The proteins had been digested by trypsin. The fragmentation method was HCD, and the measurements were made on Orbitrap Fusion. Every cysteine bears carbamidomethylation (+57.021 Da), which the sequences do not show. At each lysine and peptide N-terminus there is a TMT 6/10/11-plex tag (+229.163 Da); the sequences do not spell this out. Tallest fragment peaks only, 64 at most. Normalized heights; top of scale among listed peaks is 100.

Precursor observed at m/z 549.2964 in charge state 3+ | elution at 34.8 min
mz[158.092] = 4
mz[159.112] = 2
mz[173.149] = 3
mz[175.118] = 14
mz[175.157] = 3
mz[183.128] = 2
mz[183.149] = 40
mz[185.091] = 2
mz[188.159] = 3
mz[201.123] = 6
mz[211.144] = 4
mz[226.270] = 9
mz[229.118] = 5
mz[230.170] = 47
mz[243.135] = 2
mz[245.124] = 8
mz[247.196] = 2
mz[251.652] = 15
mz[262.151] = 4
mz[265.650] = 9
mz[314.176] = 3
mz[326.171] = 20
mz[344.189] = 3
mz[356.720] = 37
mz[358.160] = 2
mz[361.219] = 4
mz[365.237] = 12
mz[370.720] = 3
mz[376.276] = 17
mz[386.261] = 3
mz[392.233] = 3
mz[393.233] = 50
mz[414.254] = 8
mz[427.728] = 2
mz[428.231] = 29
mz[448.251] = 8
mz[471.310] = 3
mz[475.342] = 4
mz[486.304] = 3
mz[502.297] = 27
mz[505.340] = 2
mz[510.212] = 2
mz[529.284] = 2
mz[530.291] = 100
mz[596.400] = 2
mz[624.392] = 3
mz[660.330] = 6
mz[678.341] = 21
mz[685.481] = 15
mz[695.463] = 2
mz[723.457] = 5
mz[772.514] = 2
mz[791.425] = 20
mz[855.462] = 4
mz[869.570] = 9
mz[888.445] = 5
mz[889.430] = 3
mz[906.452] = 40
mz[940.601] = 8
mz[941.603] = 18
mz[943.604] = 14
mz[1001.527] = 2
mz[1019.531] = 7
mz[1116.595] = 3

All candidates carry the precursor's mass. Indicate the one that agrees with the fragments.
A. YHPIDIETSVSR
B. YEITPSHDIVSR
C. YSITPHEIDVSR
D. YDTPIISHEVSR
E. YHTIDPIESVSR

A fits best. The b and y ions that match come to 16 for A, 5 for B, 5 for C, 4 for D and 8 for E.

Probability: 99%
Assignments:
m/z 175.118: y1
m/z 262.151: y2
m/z 361.219: y3
m/z 448.251: y4
m/z 678.341: y6
m/z 791.425: y7
m/z 906.452: y8
m/z 1019.531: y9
m/z 1116.595: y10
m/z 393.233: b1
m/z 530.291: b2
m/z 265.650: b2++
m/z 314.176: b3++
m/z 370.720: b4++
m/z 855.462: b5
m/z 428.231: b5++
m/z 158.092: y1-NH3
m/z 245.124: y2-NH3
m/z 344.189: y3-NH3
m/z 660.330: y6-H2O
m/z 888.445: y8-H2O
m/z 889.430: y8-NH3
m/z 1001.527: y9-H2O
m/z 365.237: a1
m/z 502.297: a2
m/z 183.149: int PI-CO
m/z 201.123: int ID-CO
m/z 211.144: int PI
m/z 229.118: int ID
m/z 243.135: int IE
m/z 326.171: int PID
m/z 358.160: int DIE
m/z 230.170: whole tag